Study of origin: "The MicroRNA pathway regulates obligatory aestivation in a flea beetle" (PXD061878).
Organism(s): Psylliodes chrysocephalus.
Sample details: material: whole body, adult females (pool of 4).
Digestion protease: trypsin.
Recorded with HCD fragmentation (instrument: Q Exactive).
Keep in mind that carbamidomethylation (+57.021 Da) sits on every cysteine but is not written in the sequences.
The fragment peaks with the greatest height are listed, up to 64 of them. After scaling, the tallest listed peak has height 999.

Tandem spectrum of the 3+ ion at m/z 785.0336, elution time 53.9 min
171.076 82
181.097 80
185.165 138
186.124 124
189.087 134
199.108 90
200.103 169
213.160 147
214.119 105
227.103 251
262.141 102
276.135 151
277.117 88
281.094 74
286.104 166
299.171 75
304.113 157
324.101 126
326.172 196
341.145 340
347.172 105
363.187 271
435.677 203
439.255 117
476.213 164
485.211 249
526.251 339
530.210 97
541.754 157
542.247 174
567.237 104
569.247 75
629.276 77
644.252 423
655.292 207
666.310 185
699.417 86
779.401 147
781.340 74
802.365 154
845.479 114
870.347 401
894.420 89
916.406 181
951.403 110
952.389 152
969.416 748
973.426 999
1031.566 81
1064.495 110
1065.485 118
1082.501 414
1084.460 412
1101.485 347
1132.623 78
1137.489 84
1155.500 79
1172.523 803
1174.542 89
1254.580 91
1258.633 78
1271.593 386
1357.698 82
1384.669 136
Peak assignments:
* 262.141 = y2 +DK
* 363.187 = y3 +T
* 526.251 = y4 +Y
* 655.292 = y5 +E
* 802.365 = y6 +F
* 916.406 = y7 +N
* 973.426 = y8 +G
* 1101.485 = y9 +Q
* 1172.523 = y10 +A
* 1271.593 = y11 +V
* 1384.669 = y12 +I
* 189.087 = b2 +TS
* 304.113 = b3 +D
* 530.210 = b5 +PE
* 644.252 = b6 +N
* 870.347 = b8 +PE
* 969.416 = b9 +V
* 1082.501 = b10 +I
* 1084.460 = y9-NH3
* 1155.500 = y10-NH3
* 171.076 = b2-H2O
* 286.104 = b3-H2O
* 951.403 = b9-H2O
* 952.389 = b9-NH3
* 1064.495 = b10-H2O
* 185.165 = internal VI-CO
* 199.108 = internal PE-CO
* 200.103 = internal AQ
* 213.160 = internal VI
* 227.103 = internal PE
* 277.117 = internal FE
* 299.171 = internal VAQ
* 326.172 = internal PEV
* 341.145 = internal PEN
* 439.255 = internal PEVI
* 567.237 = internal PENPE
* 666.310 = internal PENPEV
Suggested sequence: TSDPENPEVIVAQGNFEYTDK - very strong, 99%
Formula: C102H153N25O39
Monoisotopic mass: 2352.0758 Da
Protein: Uncharacterized protein (PSYICH_LOCUS5827, A0A9P0CQN0)
Location: 62-82
Precursor neutral mass: 2352.079 Da
Order not fixed by the main ion series: T1-S2, P4-E5, P7-E8, D20-K21